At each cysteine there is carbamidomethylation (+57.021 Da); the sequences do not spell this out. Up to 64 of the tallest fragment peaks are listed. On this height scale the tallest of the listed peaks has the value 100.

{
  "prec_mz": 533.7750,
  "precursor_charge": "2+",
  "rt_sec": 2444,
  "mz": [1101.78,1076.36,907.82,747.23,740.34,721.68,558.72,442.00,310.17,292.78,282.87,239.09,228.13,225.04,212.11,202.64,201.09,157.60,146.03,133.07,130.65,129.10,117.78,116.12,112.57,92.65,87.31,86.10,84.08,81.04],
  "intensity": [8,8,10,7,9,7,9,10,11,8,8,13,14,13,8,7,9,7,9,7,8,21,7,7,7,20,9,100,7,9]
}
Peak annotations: 310.17 -> y2+, 740.34 -> y6+, 228.13 -> b3+, 129.10 -> y1-H2O+, 84.08 -> immonium K-NH3, 86.10 -> immonium L/I
Best match: IGGVDDTVYK
ID confidence: very likely
Mods: none
Molecular formula: C47H75N11O17
Calculated monoisotopic mass: 1065.5342 Da
Precursor error: +1.1 ppm
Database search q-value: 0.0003
Protein match: Uncharacterized protein (A0A671UJV1)
Residues: 89-98
Measured neutral mass: 1065.535 Da
Residues whose order the peaks leave open: I1-G3, D5-V8, Y9-K10

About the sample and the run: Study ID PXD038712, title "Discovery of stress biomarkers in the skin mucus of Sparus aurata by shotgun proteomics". The sample was taken from Sparus aurata. Sample details: material: skin mucus; treatment: hypoxia. The peptides result from digestion with trypsin. The data come from Q Exactive.